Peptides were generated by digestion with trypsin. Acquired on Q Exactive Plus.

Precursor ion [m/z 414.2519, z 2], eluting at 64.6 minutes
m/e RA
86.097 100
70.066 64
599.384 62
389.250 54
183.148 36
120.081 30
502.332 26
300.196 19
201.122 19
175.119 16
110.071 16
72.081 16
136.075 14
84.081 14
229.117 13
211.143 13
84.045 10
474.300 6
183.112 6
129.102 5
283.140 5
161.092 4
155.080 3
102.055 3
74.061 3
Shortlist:
  IDPILTR (90%)
Modifications: none
Molecular formula: C37H66N10O11
Intensity explained: 76%
Bonds covered: 4 of 6
Protein's organism: Plasmodium berghei
Peak assignments:
86.097  imm. L/I
70.066  imm. P
599.384  y5
389.250  y3
183.148  internal PI-28
502.332  y4
300.196  y5^2
201.122  a2
175.119  y1
229.117  b2
211.143  internal PI
74.061  imm. T